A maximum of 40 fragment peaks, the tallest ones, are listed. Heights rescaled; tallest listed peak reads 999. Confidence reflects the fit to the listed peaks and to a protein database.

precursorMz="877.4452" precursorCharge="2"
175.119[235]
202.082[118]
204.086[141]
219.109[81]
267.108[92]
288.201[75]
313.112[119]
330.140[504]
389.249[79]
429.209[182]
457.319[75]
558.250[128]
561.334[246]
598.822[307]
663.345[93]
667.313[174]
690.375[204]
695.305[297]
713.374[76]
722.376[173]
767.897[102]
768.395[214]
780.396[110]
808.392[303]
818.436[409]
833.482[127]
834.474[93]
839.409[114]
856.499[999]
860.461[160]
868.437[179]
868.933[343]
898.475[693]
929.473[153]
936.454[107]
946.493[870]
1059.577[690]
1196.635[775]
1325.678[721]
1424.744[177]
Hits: {"SNQVEHLQQETATLR": 0.99}
Molecular formula: C72H120N24O27
Bonds covered: 12 of 14
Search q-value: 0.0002
Protein: Golgin A3 (Golga3, D3ZLD5)
Residues whose order the peaks leave open: S1-N2, T11-A12
Ion assignments:
| m/z | ion |
|---|---|
| 175.119 | y1 |
| 288.201 | y2 |
| 389.249 | y3 |
| 561.334 | y5 |
| 690.375 | y6 |
| 818.436 | y7 |
| 946.493 | y8 |
| 1059.577 | y9 |
| 1196.635 | y10 |
| 598.822 | y10^2 |
| 1325.678 | y11 |
| 663.345 | y11^2 |
| 1424.744 | y12 |
| 202.082 | b2 |
| 330.140 | b3 |
| 429.209 | b4 |
| 558.250 | b5 |
| 695.305 | b6 |
| 808.392 | b7 |
| 936.454 | b8 |
| 929.473 | y8-NH3 |
| 767.897 | y13-H2O^2 |
| 768.395 | y13-NH3^2 |
| 313.112 | b3-NH3 |
| 667.313 | a6 |
| 780.396 | a7 |
| 868.437 | precursor-H2O^2 |
| 868.933 | precursor-NH3^2 |
| 267.108 | int(EH) |

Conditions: Sample organism: Rattus norvegicus. The sample: material: beta cell line (insulinoma cells); extract: anti-FLAG co-immunoprecipitate, on-bead tryptic digest. Proteins were digested with trypsin. Data were collected with HCD fragmentation on Q Exactive.